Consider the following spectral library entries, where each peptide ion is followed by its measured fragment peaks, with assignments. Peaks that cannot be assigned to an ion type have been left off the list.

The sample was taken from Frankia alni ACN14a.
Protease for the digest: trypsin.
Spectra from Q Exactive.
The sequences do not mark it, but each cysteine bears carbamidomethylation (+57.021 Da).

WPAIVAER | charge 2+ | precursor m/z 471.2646
70.066;272 P immonium
72.082;320 V immonium
84.045;34 E-H2O immonium
86.097;999 L/I immonium
102.055;64 E immonium
158.093;58 y1-NH3
159.092;284 W immonium
175.119;267 y1
256.144;25 a2
282.182;41 PAI internal
300.155;91 VAE internal
378.223;111 y7^2
381.250;25 PAIV internal
474.267;113 y4
587.352;188 y5
658.388;160 y6
755.442;209 y7
Certainty: 99%

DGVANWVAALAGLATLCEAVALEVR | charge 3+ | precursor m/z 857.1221
228.133;63 GVA internal
242.150;98 VAA internal
244.130;54 a3
272.123;237 b3
274.187;399 y2
300.155;75 EAV internal
313.185;58 ALAG internal
327.200;78 AALA internal
343.157;59 b4
361.118;97 CEA internal
403.230;160 y3
516.314;229 y4
587.350;473 y5
686.407;248 y6
725.325;175 b7-NH3
757.461;302 y7
884.420;70 b9
886.506;384 y8
997.502;91 b10
1046.531;999 y9
1068.543;67 b11
1125.561;217 b12
1159.608;241 y10
1160.617;263 y10 M+1
1260.657;378 y11
1331.687;196 y12
1501.787;93 y14
Certainty: 99%

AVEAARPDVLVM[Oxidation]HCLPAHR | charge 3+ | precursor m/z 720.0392
171.113;256 b2
175.119;704 y1
445.723;424 y7^2
463.244;52 y4-NH3
480.270;767 y4
487.244;187 y8-CH4SO^2
511.788;94 b10^2
519.244;98 y8^2
593.351;389 y5
598.335;69 b6
698.706;999 parent-CH4SO^3
703.369;82 b13^2
753.382;787 y6
810.423;350 b8
890.443;558 y7
909.477;398 b9
973.484;310 y8-CH4SO
994.521;225 y17^2
1022.568;455 b10
1037.489;81 y8
1093.639;204 a11
1121.644;336 b11
1204.676;238 b12-CH4SO
1268.674;101 b12
Certainty: 99%

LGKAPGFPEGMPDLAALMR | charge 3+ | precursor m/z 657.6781
143.118;30 a2
155.082;48 PG internal
157.134;63 LA-CO internal
169.097;29 AP internal
171.113;32 b2
175.119;146 y1
185.092;54 PD-CO internal
185.128;60 LA internal
186.124;44 GK internal
199.108;72 PE-CO internal
213.087;199 PD internal
227.103;133 PE internal
256.164;28 LAA internal
284.124;234 PEG internal
299.208;16 b3
302.150;80 PGF internal
306.156;33 y2
326.172;74 PDL internal
370.244;52 b4
373.184;33 APGF internal
384.721;26 b8^2
397.209;26 PDLA internal
415.166;57 PEGM internal
419.242;66 y3
443.744;234 y8^2
468.248;61 PDLAA internal
477.756;34 b10^2
490.281;180 y4
528.244;37 PGFPE internal
561.319;222 y5
585.268;36 PGFPEG internal
602.292;31 y11^2
643.391;27 a7
650.823;25 y12^2
653.380;57 b7-H2O
654.370;26 b7-NH3
671.390;248 b7
674.402;391 y6
789.429;259 y7
824.430;60 b17-H2O^2
886.482;999 y8
954.505;140 b10
1017.521;43 y9
1067.529;32 b11-H2O
1074.545;168 y10
1085.551;79 b11
1203.579;42 y11
1300.633;31 y12
Certainty: 99%